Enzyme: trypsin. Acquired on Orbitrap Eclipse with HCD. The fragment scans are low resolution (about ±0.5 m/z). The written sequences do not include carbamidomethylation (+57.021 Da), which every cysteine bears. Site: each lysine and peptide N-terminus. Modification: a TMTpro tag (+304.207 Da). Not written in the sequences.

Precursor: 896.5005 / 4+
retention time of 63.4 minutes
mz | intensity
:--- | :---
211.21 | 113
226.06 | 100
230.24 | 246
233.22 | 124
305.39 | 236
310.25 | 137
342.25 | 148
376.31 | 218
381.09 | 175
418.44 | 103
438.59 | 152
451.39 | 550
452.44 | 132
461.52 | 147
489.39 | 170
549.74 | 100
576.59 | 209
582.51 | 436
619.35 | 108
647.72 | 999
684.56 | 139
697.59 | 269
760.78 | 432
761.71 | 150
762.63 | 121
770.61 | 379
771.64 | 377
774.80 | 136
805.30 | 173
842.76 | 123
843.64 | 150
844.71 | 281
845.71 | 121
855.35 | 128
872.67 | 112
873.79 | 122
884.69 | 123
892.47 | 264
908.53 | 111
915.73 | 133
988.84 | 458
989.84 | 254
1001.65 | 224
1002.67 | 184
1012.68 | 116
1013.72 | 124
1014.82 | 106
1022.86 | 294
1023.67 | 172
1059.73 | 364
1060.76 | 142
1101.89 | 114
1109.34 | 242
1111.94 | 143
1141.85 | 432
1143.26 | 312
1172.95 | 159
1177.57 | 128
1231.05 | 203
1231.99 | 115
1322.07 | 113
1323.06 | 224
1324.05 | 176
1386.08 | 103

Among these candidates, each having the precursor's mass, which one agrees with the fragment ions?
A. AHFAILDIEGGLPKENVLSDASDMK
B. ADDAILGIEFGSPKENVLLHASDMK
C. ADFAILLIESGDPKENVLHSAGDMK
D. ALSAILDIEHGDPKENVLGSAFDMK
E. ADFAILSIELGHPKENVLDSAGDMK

D, that is, ALSAILDIEHGDPKENVLGSAFDMK. Matched fragment ions of the b and y series: 11 for A, 7 for B, 7 for C, 25 for D and 8 for E.

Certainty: 99%
What each peak is: 451.39 (y1 +K) | 582.51 (y2 +M) | 697.59 (y3 +D) | 844.71 (y4 +F) | 915.73 (y5 +A) | 1059.73 (y7 +GS) | 1172.95 (y8 +L) | 1386.08 (y10 +NV) | 1022.86 (y13^2+ +PKE) | 1177.57 (y16^2+ +HGD) | 376.31 (b1 +A) | 489.39 (b2 +L) | 576.59 (b3 +S) | 647.72 (b4 +A) | 760.78 (b5 +I) | 873.79 (b6 +L) | 988.84 (b7 +D) | 1101.89 (b8 +I) | 1231.05 (b9 +E) | 770.61 (b12^2+ +HGD) | 1001.65 (b23^3+) | 461.52 (a2) | 892.47 (precursor-H2O^4+) | 452.44 (y1 isotope) | 761.71 (b5 isotope) | 845.71 (y4 isotope) | 989.84 (b7 isotope) | 1060.76 (y7 isotope) | 1231.99 (b9 isotope)